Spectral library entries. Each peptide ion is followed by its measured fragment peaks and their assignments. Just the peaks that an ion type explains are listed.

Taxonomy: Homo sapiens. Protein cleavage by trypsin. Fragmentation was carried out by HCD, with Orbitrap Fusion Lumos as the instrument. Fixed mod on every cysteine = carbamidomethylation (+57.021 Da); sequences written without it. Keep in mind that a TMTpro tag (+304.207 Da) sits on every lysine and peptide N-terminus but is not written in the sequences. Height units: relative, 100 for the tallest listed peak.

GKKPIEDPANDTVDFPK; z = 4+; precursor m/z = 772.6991
120.080, 19 "Imm-F"
274.689, 26 "y2++"
305.214, 22 "whole tag"
398.166, 6 "internal DPAN"
451.319, 61 "y1"
548.372, 100 "y2"
561.020, 45 "b7+++"
617.049, 7 "b9+++"
693.405, 23 "b11+++"
695.440, 22 "y3"
794.536, 6 "b2"
810.467, 16 "y4"
841.025, 22 "b7++"
Match confidence: 99%

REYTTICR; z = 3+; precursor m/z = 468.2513
136.075, 54 "Imm-Y"
158.092, 29 "y1-NH3"
175.119, 100 "y1"
231.161, 16 "b1++"
305.214, 32 "whole tag"
318.122, 57 "y2-NH3"
335.149, 32 "y2"
448.233, 33 "y3"
478.261, 54 "b5++"
534.803, 22 "b6++"
549.280, 67 "y4"
573.331, 52 "b2-NH3"
650.327, 81 "y5"
736.393, 17 "b3-NH3"
813.389, 59 "y6"
942.431, 75 "y7"
955.515, 14 "b5"
Match confidence: 99%

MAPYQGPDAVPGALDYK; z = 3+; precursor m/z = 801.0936
136.075, 13 "Imm-Y"
155.081, 20 "internal GP"
213.086, 25 "internal PD"
226.118, 29 "internal PGA"
270.108, 34 "internal GPD"
284.123, 16 "internal PDA"
305.214, 13 "whole tag"
341.145, 10 "internal GPDA"
389.181, 11 "internal PYQ"
398.166, 11 "internal QGPD"
436.255, 30 "b1"
451.319, 52 "y1"
454.229, 11 "internal PGALD"
507.292, 100 "b2"
534.307, 13 "y7++"
614.382, 41 "y2"
729.409, 33 "y3"
739.412, 14 "a4"
767.407, 59 "b4"
842.492, 13 "y4"
867.471, 10 "a5"
895.465, 56 "b5"
952.486, 34 "b6"
1067.603, 65 "y7"
1235.603, 11 "b9"
Match confidence: 99%

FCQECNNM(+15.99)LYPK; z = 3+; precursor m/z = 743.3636
136.075, 12 "Imm-Y"
274.690, 15 "y2++"
305.214, 49 "whole tag"
451.319, 74 "y1"
452.282, 26 "b1"
548.372, 100 "y2"
612.312, 17 "b2"
711.439, 15 "y3"
740.371, 23 "b3"
869.413, 31 "b4"
Match confidence: 99%